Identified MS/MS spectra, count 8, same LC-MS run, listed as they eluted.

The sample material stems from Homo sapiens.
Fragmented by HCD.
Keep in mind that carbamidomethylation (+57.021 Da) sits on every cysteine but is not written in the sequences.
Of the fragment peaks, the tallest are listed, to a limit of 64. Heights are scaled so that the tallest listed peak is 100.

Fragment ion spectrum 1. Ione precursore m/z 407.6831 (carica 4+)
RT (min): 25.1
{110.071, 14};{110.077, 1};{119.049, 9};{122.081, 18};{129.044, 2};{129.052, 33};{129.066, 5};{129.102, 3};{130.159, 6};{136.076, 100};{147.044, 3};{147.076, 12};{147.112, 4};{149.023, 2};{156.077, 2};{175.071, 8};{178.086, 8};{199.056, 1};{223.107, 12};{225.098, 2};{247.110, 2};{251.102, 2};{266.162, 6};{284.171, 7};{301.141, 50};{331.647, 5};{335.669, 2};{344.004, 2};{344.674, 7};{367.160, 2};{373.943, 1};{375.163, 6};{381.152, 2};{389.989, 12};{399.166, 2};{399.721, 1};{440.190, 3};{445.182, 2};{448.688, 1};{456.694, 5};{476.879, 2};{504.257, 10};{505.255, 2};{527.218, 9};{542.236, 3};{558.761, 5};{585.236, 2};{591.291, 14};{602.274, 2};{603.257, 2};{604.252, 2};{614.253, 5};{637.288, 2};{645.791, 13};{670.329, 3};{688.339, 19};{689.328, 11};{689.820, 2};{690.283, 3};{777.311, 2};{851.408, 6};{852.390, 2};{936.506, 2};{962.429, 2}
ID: YSSSSHQYPSGYHK
Match probability: 0.99
Monoisotopic mass: 1626.7063 Da; Source protein: Serine/threonine-protein kinase PAK 5 (PAK5, Q9P286); Protein's organism: Homo sapiens; Residues the ladder does not order: Y1-S2, H6-Q7, G11-Y12
Peak assignments:
y1: 147.112
y2: 284.171
y4: 504.257
y5: 591.291
y6: 688.339
y6(2+): 344.674
y7: 851.408
y9(2+): 558.761
y10(2+): 602.274
y11(2+): 645.791
b2: 251.102
b7: 777.311
y1-H2O: 129.102
y2-H2O: 266.162
y6-H2O: 670.329
y6-H2O(2+): 335.669
y8-NH3: 962.429
y11-NH3(2+): 637.288
a2: 223.107
SS-CO internal: 147.076
SS internal: 175.071
SH internal: 225.098
SSHQ internal: 440.190
SGYH internal: 445.182
PSGYH internal: 542.236
imm(H): 110.071
imm(Y): 136.076

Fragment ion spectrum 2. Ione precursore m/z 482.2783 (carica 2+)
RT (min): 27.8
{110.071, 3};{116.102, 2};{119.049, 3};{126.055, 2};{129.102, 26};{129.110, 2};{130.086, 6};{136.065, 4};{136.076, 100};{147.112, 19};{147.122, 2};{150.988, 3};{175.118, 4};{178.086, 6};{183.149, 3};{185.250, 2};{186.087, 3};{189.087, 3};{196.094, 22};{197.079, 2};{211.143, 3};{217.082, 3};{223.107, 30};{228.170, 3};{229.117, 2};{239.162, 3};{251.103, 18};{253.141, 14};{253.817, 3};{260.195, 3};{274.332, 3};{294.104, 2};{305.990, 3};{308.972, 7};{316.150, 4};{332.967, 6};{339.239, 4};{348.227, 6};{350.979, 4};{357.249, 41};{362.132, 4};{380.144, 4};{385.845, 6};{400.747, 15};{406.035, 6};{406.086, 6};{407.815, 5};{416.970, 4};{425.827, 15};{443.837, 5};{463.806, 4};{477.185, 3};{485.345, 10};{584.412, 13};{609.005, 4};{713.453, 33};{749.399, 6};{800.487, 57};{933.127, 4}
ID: YSEVKPLK
Match probability: 0.99
Monoisotopic mass: 962.5437 Da; Source protein: Serine/threonine-protein kinase PAK 5 (PAK5, Q9P286); Protein's organism: Homo sapiens; Residues the ladder does not order: none
Peak assignments:
y1: 147.112
y2: 260.195
y3: 357.249
y4: 485.345
y5: 584.412
y6: 713.453
y7: 800.487
y7(2+): 400.747
b2: 251.103
b3: 380.144
y1-H2O: 129.102
y1-NH3: 130.086
y3-H2O: 339.239
y6-H2O(2+): 348.227
b3-H2O: 362.132
a2: 223.107
PL-CO internal: 183.149
SE-CO internal: 189.087
PL internal: 211.143
SE internal: 217.082
VK internal: 228.170
EV internal: 229.117
SEV internal: 316.150
imm(Y): 136.076

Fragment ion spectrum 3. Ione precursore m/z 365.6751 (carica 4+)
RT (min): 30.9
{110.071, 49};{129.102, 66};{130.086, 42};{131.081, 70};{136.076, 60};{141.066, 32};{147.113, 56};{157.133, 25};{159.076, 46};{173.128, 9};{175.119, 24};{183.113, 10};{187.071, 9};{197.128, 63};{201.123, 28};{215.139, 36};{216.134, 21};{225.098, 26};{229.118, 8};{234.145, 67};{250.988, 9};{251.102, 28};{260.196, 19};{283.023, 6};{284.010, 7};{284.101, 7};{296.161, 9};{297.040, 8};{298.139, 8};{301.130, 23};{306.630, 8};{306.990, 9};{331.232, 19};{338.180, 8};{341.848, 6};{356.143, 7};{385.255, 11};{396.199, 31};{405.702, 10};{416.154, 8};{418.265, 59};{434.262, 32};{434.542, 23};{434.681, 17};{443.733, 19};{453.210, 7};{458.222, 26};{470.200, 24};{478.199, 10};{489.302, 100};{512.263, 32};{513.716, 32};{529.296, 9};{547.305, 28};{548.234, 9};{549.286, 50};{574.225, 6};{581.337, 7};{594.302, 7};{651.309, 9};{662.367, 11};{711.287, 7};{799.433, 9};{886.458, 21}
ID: SADYHSHLDSLSK
Match probability: 0.99
Monoisotopic mass: 1458.6739 Da; Source protein: Serine/threonine-protein kinase PAK 5 (PAK5, Q9P286); Protein's organism: Homo sapiens; Residues the ladder does not order: S10-L11
Peak assignments:
y1: 147.113
y2: 234.145
y4: 434.262
y5: 549.286
y6: 662.367
y7: 799.433
y8: 886.458
y8(2+): 443.733
y8(3+): 296.161
y9(2+): 512.263
y9(3+): 341.848
y10(3+): 396.199
y11(2+): 651.309
y11(3+): 434.542
y12(3+): 458.222
b2: 159.076
b5: 574.225
b9(2+): 513.716
y1-H2O: 129.102
y1-NH3: 130.086
y2-H2O: 216.134
b2-H2O: 141.066
b10-H2O(2+): 548.234
a2: 131.081
SL-CO internal: 173.128
SL-H2O internal: 183.113
AD internal: 187.071
SL internal: 201.123
HS internal: 225.098
LD internal: 229.118
YH internal: 301.130
SHL internal: 338.180
DYH internal: 416.154
SHLD internal: 453.210
imm(H): 110.071
imm(Y): 136.076

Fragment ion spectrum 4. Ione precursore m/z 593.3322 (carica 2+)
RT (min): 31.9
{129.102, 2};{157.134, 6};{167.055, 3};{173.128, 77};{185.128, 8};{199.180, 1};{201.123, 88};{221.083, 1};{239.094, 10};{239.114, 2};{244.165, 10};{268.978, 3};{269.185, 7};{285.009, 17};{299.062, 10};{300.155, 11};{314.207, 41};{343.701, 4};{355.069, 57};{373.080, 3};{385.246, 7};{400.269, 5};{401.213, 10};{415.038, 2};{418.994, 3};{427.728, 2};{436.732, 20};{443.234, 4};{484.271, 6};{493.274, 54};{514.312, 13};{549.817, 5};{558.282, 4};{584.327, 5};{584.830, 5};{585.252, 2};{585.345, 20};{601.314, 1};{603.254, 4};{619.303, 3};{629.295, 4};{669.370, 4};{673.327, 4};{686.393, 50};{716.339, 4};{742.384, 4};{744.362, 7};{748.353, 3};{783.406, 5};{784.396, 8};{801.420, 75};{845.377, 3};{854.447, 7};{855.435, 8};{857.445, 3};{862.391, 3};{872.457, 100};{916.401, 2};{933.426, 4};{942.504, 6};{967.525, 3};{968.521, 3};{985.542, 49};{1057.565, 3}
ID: SLLADTANRPK
Match probability: 0.99
Monoisotopic mass: 1184.6513 Da; Source protein: Serine/threonine-protein kinase PAK 5 (PAK5, Q9P286); Protein's organism: Homo sapiens; Residues the ladder does not order: P10-K11
Peak assignments:
y2: 244.165
y3: 400.269
y4: 514.312
y5: 585.345
y6: 686.393
y6(2+): 343.701
y7: 801.420
y7(2+): 401.213
y8: 872.457
y8(2+): 436.732
y9: 985.542
y9(2+): 493.274
y10(2+): 549.817
b2: 201.123
b3: 314.207
b4: 385.246
b6: 601.314
b9: 942.504
y1-H2O: 129.102
y6-NH3: 669.370
y7-H2O: 783.406
y7-NH3: 784.396
y8-H2O: 854.447
y8-NH3: 855.435
y8-H2O(2+): 427.728
y9-H2O: 967.525
y9-NH3: 968.521
y9-H2O(2+): 484.271
a2: 173.128
precursor-H2O(2+): 584.327
LA-CO internal: 157.134
LA internal: 185.128
LAD internal: 300.155
TANR internal: 443.234
precursor-H2O(2+) iso1: 584.830

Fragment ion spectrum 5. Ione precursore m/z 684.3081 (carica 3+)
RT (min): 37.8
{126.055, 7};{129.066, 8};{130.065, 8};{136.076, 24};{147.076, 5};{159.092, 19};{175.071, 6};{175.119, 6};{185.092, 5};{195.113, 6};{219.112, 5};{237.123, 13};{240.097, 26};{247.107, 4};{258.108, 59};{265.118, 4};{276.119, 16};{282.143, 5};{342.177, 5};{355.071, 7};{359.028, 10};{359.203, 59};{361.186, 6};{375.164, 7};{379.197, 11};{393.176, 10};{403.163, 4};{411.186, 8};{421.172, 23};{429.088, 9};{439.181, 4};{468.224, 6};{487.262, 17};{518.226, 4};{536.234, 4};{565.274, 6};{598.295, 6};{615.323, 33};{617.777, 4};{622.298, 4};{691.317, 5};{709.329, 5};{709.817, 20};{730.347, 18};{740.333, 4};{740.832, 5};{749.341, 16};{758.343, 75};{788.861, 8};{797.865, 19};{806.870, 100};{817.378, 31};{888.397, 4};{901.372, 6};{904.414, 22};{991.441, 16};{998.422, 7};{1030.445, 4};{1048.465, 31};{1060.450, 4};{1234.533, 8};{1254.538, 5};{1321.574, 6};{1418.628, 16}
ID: SSTYPPPSWGSSSDQQPSR
Match probability: 0.99
Monoisotopic mass: 2049.9028 Da; Source protein: Serine/threonine-protein kinase PAK 5 (PAK5, Q9P286); Protein's organism: Homo sapiens; Residues the ladder does not order: P7-S8, P17-S18
Peak assignments:
y1: 175.119
y3: 359.203
y4: 487.262
y5: 615.323
y8: 904.414
y9: 991.441
y10: 1048.465
y11(2+): 617.777
y13: 1418.628
y13(2+): 709.817
y14(2+): 758.343
y15(2+): 806.870
y16(2+): 888.397
b2: 175.071
b3: 276.119
b4: 439.181
b5: 536.234
b8: 817.378
b12: 1234.533
b13: 1321.574
y3-NH3: 342.177
y5-NH3: 598.295
y10-H2O: 1030.445
y14-H2O(2+): 749.341
y15-H2O(2+): 797.865
b3-H2O: 258.108
b4-H2O: 421.172
b5-H2O: 518.226
a2: 147.076
a4: 411.186
PS internal: 185.092
PP internal: 195.113
TY-CO internal: 237.123
TY-H2O internal: 247.107
TY internal: 265.118
PPS internal: 282.143
PPPS internal: 379.197
PPSW internal: 468.224
PPPSW internal: 565.274
PPPSWG internal: 622.298
imm(Y): 136.076
imm(W): 159.092

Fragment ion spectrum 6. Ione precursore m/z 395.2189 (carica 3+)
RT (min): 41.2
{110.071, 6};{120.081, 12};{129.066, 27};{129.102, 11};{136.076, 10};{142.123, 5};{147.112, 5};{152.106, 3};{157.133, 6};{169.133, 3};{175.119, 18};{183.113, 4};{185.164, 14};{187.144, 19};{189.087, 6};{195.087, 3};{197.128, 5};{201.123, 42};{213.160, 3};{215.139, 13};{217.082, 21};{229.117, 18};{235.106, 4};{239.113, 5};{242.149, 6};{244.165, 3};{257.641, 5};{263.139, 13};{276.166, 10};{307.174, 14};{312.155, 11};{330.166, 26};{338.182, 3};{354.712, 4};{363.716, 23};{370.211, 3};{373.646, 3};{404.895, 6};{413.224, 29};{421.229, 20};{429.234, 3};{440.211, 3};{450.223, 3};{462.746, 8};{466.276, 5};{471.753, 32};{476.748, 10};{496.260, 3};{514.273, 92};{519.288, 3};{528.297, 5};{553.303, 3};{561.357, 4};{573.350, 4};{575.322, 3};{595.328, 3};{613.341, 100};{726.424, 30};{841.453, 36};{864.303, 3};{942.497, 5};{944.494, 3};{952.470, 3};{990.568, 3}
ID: GALTDIVTHTR
Match probability: 0.99
Monoisotopic mass: 1182.6357 Da; Residues the ladder does not order: G1-A2
Peak assignments:
y1: 175.119
y2: 276.166
y3: 413.224
y4: 514.273
y4(2+): 257.641
y5: 613.341
y5(2+): 307.174
y6: 726.424
y6(2+): 363.716
y7: 841.453
y7(2+): 421.229
y8: 942.497
y8(2+): 471.753
y9(2+): 528.297
b2: 129.066
b3: 242.149
y4-H2O: 496.260
y5-H2O: 595.328
y6-H2O(2+): 354.712
y8-H2O(2+): 462.746
y9-H2O(2+): 519.288
b5-H2O: 440.211
b6-H2O: 553.303
VT-H2O internal: 183.113
IV-CO internal: 185.164
LT-CO internal: 187.144
TD-CO internal: 189.087
LT-H2O internal: 197.128
VT internal: 201.123
IV internal: 213.160
LT internal: 215.139
TD internal: 217.082
DI internal: 229.117
TH internal: 239.113
LTD-H2O internal: 312.155
LTD internal: 330.166
VTH internal: 338.182
TDIV internal: 429.234
imm(H): 110.071

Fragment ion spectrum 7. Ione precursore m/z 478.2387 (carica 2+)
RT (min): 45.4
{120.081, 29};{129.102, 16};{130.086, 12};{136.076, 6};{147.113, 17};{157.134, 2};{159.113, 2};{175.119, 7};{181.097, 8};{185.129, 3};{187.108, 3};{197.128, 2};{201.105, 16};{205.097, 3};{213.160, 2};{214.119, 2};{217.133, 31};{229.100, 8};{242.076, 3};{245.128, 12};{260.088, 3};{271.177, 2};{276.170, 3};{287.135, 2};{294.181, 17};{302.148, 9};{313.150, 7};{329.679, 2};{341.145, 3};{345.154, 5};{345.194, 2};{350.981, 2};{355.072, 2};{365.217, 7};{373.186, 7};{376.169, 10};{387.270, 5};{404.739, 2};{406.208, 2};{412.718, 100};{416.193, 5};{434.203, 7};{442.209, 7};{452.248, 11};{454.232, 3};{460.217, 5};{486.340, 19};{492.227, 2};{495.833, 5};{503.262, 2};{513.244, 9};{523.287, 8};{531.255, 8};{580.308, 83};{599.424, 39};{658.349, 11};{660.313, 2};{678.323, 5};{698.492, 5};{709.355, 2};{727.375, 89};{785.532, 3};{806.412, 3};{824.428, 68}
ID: MPFGASAFK
Match probability: 0.99
Monoisotopic mass: 954.4633 Da; Source protein: Serine/threonine-protein kinase PAK 5 (PAK5, Q9P286); Protein's organism: Homo sapiens; Residues the ladder does not order: none
Peak assignments:
y1: 147.113
y2: 294.181
y3: 365.217
y4: 452.248
y5: 523.287
y6: 580.308
y7: 727.375
y8: 824.428
y8(2+): 412.718
b2: 229.100
b3: 376.169
y1-H2O: 129.102
y1-NH3: 130.086
y2-H2O: 276.170
y8-H2O: 806.412
a2: 201.105
FG internal: 205.097
PF-CO internal: 217.133
PF internal: 245.128
GASA internal: 287.135
PFG internal: 302.148
PFGA internal: 373.186
PFGAS internal: 460.217
PFGASA internal: 531.255
imm(F): 120.081

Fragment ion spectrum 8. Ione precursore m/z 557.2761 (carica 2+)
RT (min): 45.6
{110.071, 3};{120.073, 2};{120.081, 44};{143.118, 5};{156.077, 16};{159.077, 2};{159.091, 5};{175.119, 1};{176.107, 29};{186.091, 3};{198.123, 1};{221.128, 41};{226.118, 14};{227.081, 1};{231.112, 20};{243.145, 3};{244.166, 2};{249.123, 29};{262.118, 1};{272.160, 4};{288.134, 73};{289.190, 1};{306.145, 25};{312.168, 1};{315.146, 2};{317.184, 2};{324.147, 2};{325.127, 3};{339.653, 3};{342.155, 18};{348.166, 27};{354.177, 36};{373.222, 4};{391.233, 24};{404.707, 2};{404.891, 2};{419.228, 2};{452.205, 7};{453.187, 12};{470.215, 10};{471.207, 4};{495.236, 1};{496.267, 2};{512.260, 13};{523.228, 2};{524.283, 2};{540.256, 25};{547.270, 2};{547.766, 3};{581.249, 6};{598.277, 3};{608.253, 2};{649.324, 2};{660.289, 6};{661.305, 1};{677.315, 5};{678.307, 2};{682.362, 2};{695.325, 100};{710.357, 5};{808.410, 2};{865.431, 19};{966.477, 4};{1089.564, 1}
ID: FTGLPQQWH
Match probability: 0.99
Monoisotopic mass: 1112.5403 Da; Source protein: Serine/threonine-protein kinase PAK 5 (PAK5, Q9P286); Protein's organism: Homo sapiens; Residues the ladder does not order: none
Peak assignments:
y1: 156.077
y2: 342.155
y3: 470.215
y4: 598.277
y5: 695.325
y5(2+): 348.166
y6: 808.410
y6(2+): 404.707
y7: 865.431
y8: 966.477
b2: 249.123
b3: 306.145
b4: 419.228
y2-H2O: 324.147
y3-H2O: 452.205
y3-NH3: 453.187
y4-NH3: 581.249
y5-NH3(2+): 339.653
b2-H2O: 231.112
b3-H2O: 288.134
a2: 221.128
a4: 391.233
TG internal: 159.077
PQ-CO internal: 198.123
PQ internal: 226.118
TGL internal: 272.160
QW internal: 315.146
PQQ internal: 354.177
PQQW internal: 540.256
imm(H): 110.071
imm(F): 120.081
imm(W): 159.091